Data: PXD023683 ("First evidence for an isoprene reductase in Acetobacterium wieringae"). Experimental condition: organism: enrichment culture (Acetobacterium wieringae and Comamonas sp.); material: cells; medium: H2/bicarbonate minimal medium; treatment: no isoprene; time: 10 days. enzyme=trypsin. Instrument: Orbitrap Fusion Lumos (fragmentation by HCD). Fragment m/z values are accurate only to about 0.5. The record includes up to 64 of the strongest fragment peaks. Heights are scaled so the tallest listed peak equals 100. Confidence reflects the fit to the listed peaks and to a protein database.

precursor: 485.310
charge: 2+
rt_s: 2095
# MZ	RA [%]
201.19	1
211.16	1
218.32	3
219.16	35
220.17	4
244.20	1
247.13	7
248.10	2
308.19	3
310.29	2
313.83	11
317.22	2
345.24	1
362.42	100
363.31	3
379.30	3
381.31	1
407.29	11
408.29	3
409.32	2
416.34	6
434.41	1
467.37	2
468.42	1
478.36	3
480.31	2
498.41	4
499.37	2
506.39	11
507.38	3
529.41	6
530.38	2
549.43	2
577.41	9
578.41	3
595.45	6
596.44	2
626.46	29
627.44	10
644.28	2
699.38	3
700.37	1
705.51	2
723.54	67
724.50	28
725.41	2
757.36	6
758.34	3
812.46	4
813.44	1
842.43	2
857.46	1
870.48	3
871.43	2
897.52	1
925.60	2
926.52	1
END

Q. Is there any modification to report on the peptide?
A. No, none to report.

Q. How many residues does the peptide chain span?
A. Length: 9 residues.

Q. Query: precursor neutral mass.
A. 968.605 Da [(m/z − 1.00728) × 2].

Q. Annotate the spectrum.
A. 218.32: y2 +AK, 317.22: y3 +V, 416.34: y4 +V, 529.41: y5 +L, 626.46: y6 +P, 313.83: y6^2+, 723.54: y7 +P, 362.42: y7^2+, 247.13: b2 +FV, 705.51: y7-H2O, 219.16: a2, 530.38: y5 isotope, 627.44: y6 isotope, 724.50: y7 isotope

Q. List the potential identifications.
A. FVPPLVVAK, 99%